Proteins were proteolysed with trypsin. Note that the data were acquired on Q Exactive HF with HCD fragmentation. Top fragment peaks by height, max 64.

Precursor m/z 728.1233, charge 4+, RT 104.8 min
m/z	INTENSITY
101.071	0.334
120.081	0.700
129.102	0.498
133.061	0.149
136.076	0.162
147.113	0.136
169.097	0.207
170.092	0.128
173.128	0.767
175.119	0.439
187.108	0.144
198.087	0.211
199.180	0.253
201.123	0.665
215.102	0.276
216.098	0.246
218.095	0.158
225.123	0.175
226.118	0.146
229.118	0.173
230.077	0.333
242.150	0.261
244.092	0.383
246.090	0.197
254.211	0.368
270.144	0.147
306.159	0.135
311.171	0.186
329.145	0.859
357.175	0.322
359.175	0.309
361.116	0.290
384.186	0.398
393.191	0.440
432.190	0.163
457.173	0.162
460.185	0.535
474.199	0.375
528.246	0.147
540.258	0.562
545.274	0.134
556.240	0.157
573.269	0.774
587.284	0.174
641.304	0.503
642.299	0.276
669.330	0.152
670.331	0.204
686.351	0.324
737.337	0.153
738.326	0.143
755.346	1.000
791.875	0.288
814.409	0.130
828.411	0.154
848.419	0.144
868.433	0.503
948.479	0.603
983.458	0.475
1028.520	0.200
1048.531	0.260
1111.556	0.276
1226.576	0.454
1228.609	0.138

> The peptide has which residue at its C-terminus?
R, that is, arginine.

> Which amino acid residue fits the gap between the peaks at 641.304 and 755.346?
The distance between the peaks is 114.042, which fits the residue mass of asparagine (N), 114.043.

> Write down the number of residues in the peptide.
Residues: 25.

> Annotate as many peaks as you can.
175.119: y1 +R, 306.159: y2 +M, 393.191: y3 +S, 540.258: y4 +F, 641.304: y5 +T, 755.346: y6 +N, 868.433: y7 +I, 983.458: y8 +D, 1111.556: y9 +K, 1226.576: y10 +D, 670.331: y11++ +L, 791.875: y13++ +DQ, 848.419: y14++ +L, 948.479: y16++ +SL, 1048.531: y18++ +SI, 215.102: b2 +VD, 329.145: b3 +N, 460.185: b4 +M, 573.269: b5 +I, 686.351: b6 +I, 814.409: b7 +Q, 737.337: y6-H2O, 738.326: y6-NH3, 556.240: b5-NH3, 669.330: b6-NH3, 187.108: a2, 432.190: a4, 545.274: a5, 173.128: int(SI-CO), 198.087: int(QS-H2O), 201.123: int(SI), 216.098: int(QS), 218.095: int(NM-CO), 229.118: int(LD), 230.077: int(DN), 242.150: int(IQ), 244.092: int(DQ), 246.090: int(NM), 357.175: int(LDQ), 359.175: int(NMI), 361.116: int(DNM), 474.199: int(DNMI), 101.071: imm(Q), 120.081: imm(F)

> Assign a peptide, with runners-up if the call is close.
VDNMIIQSISLLDQLDKDINTFSMR - 99%

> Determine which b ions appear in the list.
b2, b3, b4, b5, b6 and b7.

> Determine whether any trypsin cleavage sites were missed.
The number of missed sites is 1: after K17.